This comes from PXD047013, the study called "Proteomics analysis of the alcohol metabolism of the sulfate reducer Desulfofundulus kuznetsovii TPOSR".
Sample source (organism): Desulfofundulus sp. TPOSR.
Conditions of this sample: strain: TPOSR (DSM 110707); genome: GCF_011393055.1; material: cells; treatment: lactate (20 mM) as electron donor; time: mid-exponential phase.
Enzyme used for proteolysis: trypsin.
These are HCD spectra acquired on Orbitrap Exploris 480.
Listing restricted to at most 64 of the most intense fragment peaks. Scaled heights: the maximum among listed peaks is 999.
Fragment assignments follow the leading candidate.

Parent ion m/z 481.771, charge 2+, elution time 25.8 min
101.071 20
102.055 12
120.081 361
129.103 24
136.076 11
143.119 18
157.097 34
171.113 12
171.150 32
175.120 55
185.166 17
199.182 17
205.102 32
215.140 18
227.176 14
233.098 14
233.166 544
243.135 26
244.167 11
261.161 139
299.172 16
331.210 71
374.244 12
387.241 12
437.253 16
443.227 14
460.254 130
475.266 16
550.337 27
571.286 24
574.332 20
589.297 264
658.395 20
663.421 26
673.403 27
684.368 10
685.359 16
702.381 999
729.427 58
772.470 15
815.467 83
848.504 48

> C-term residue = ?
The residue is arginine (R).

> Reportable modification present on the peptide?
No.

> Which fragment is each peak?
y6 (702.381), a2 (233.166), imm F (120.081), y5 (589.297), b2 (261.161), y4 (460.254), y7 (815.467), y3 (331.210), y1 (175.120), int(GV) (157.097), int(LE) (243.135), int(GV-CO) (129.103), y5-H2O (571.286), int(LE-CO) (215.140), int(IL-CO) (199.182), y6-NH3 (685.359), int(IL) (227.176), y4-NH3 (443.227), b3 (374.244), imm E (102.055), y6-H2O (684.368)

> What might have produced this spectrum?
FILEEGVR
Estimated confidence: 0.99
Likely co-fragmented peptide: IGQILYVR (2+, m/z 481.30): b2 (171.113), b3 (299.172), y3 (437.253), y4 (550.337), y5 (663.421), y7 (848.504)